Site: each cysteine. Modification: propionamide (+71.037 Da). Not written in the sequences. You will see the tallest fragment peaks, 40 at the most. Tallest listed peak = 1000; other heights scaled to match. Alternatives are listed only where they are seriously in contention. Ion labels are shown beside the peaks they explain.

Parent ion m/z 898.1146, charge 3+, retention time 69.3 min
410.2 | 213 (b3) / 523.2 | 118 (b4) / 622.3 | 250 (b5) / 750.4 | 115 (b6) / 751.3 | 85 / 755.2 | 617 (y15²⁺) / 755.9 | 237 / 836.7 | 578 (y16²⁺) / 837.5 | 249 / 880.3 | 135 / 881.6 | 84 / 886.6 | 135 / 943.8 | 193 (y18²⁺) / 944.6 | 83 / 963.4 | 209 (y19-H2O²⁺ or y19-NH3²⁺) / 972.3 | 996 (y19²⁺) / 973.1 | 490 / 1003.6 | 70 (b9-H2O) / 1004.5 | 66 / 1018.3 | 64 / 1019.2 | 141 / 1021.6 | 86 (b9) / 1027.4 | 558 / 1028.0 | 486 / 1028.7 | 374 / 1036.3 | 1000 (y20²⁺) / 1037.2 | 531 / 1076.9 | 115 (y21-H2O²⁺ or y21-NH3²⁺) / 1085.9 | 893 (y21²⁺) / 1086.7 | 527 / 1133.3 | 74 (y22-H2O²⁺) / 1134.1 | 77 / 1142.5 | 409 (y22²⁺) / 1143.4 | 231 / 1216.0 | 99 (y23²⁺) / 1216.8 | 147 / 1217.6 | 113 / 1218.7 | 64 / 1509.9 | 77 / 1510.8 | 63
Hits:
1) M(ox)DFLVQGTIYPDVIESGHGNAATIK	90%
Formula: C119H186N30O39S
Share of listed intensity explained: 55%
Bonds covered: 8 of 24
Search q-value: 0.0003
Source protein: GMP synthase [glutamine-hydrolyzing] (guaA, Q18CT8)
Position in protein: 317-341
Protein's organism: Clostridioides difficile
Order not shown by the fragments: M1-D2, T8-I9, P11-K25

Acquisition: Species of origin: Clostridioides difficile 630. Proteolysis was carried out with trypsin. The measurements used LTQ Orbitrap Velos as the mass spectrometer and CID for fragmentation. Low-resolution MS/MS; allow 0.5 m/z on fragment masses.